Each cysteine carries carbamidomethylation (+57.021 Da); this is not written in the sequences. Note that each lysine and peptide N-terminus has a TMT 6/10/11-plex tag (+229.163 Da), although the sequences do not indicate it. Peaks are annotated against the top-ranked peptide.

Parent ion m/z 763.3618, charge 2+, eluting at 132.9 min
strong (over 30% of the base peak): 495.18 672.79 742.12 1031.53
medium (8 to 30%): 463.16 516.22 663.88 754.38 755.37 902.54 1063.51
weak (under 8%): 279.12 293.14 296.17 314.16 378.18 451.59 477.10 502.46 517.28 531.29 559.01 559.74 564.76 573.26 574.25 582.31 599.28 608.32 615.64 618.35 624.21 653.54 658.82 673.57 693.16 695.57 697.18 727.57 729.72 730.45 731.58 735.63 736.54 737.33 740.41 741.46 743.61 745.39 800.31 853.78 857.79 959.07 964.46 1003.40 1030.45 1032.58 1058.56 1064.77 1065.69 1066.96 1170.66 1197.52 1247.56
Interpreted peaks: 495.18 y4, 624.21 y5, 531.29 b3, 618.35 b4, 902.54 b6, 1031.53 b7, 516.22 b7++, 672.79 b10++, 293.14 y2-H2O, 477.10 y4-H2O, 737.33 b5-H2O, 663.88 b10-H2O++, 754.38 parent-H2O++, 1032.58 b7 isotope
First choice: VAMSHFEPSEY
Assignment confidence: 99%
Runners-up: none found
Modified residues: only the fixed ones
Molecular formula: C66[13C]4H101N14[15N]O21S
Theoretical neutral mass: 1524.7122 Da
Error: -2.0 ppm
Intensity explained: 53%
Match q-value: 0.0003
Taxon: Rattus norvegicus

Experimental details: Sample source (organism): Rattus norvegicus. Conditions of this sample: strain: Han Wistar (RjHan:WI); time: 12 weeks on diet; diet: CDAA and CSAA animals mixed in one TMT plex. The proteins underwent trypsin digestion. Mass spectrometer: Orbitrap Fusion Lumos. Fragmentation method: CID. Low-resolution MS/MS; allow 0.5 m/z on fragment masses.